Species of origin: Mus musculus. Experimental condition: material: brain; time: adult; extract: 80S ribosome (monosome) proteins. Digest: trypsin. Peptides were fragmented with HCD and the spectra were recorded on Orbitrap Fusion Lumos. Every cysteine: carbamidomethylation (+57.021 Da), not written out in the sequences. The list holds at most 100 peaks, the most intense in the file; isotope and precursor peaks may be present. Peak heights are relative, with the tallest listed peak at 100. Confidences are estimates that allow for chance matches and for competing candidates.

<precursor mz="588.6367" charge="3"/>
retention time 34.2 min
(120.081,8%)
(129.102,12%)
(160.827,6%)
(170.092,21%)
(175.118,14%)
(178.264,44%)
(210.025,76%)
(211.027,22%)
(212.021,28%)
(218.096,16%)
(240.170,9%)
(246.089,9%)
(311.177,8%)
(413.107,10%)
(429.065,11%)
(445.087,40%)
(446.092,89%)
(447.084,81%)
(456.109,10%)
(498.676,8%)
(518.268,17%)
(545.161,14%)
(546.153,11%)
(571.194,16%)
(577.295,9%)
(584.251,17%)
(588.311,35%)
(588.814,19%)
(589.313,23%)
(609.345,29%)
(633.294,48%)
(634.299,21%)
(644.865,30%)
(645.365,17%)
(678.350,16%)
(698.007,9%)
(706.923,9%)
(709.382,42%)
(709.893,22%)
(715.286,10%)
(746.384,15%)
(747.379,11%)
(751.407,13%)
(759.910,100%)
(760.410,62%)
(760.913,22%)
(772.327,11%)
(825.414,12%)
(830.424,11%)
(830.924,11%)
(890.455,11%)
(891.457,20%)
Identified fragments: y1 +R at 175.12, y10(2+) at 609.35, y11(2+) +A at 644.87, y12(2+) +E at 709.38, y13(2+) +T at 759.91, b2 +NM at 246.09, y13-17(2+) at 751.41, a2 at 218.10, y11(2+) iso1 at 645.37, y13(2+) iso1 at 760.41, y13(2+) iso2 at 760.91
Plausible peptides:
* NMTEALLELHGHSRR	0.90
Chemical formula: C73H122N26O23S
Intensity explained: 29%
Cleavages seen: 5 of 14
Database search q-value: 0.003
Protein: Coronin-2B (Coro2b, Q8BH44)
Observed mass: 1762.888 Da
Looks chimeric with: HM(+15.99)ALDMGNEIDTQNR [z=3] - y4 at 518.27, b5 at 584.25, y5 at 633.29, b6 at 715.29